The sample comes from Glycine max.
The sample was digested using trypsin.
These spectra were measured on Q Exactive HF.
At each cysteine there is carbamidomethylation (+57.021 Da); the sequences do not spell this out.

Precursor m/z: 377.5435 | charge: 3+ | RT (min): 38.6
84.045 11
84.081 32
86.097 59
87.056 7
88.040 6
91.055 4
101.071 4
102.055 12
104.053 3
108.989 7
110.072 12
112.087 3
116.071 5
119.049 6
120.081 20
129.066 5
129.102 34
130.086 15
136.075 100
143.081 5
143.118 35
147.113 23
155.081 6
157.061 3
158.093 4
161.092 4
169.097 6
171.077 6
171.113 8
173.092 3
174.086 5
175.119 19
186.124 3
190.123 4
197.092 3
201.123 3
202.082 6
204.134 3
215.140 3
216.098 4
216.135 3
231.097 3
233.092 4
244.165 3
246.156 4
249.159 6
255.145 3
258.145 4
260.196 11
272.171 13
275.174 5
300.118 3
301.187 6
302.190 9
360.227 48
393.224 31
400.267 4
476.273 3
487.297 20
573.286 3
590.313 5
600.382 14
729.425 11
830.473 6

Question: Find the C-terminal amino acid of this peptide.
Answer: That is arginine (R).

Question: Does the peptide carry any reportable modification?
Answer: No modifications to list.

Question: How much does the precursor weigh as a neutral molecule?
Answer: Multiplying (m/z − 1.00728) by 3 gives a neutral mass of 1129.609 Da.

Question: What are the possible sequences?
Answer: VNSTELSKPR, probability 99%

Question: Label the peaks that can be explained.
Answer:
Imm-L/I 86.10
Imm-K-NH3 84.08
y4 487.30
y1 175.12
y5 600.38
y2 272.17
Imm-E 102.06
Imm-E-H2O 84.05
y6 729.43
Imm-N 87.06
y7 830.47
y1-NH3 158.09
y3 400.27
y2-NH3 255.15
a2 186.12
b2-NH3 197.09
Imm-R-NH3 112.09

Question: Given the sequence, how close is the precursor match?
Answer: A theoretical m/z of 377.5437 puts the error at -0.4 ppm.